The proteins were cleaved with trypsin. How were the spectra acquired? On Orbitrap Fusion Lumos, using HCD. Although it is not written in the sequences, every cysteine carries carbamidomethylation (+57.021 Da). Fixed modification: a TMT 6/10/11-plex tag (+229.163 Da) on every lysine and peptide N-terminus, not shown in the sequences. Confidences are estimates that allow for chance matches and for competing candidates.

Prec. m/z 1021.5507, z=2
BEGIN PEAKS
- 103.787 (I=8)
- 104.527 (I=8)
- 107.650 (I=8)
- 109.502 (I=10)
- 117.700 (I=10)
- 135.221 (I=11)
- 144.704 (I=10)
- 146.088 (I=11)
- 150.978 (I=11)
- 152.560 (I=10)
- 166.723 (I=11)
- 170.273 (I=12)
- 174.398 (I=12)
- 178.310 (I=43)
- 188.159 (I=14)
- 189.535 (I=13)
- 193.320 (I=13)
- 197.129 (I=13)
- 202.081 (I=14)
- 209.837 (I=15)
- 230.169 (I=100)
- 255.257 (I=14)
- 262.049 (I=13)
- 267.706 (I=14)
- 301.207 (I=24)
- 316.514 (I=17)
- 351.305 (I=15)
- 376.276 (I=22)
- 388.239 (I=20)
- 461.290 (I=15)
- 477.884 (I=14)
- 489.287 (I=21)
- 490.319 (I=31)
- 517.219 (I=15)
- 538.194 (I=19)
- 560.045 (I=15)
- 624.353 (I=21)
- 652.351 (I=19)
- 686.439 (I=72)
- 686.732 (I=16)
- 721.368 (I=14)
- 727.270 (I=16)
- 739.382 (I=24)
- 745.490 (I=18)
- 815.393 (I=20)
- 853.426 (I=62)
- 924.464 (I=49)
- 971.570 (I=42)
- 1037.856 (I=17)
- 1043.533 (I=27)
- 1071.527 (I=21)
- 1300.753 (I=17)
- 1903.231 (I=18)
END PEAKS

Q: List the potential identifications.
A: ASTYSNAFPSTPVNK
Conf.: firm

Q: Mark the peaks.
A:
mz,ion
230.169,tag ion
686.439,y_4
853.426,b_6
924.464,b_7
971.570,y_7
490.319,y_2
1043.533,a_8
301.207,b_1
739.382,b_5
376.276,y_1
489.287,b_3
1071.527,b_8
624.353,a_4
388.239,b_2
652.351,b_4
461.290,a_3
721.368,b_5-H2O

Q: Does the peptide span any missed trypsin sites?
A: The peptide contains none.

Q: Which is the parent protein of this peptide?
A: Sucrase-isomaltase, intestinal (Mgam, A0A571BF69), residues 997 to 1011.

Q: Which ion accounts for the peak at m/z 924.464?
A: m/z: 924.464 | Ion: b_7 | Description: the first 7 residues (ASTYSNA), charge 1+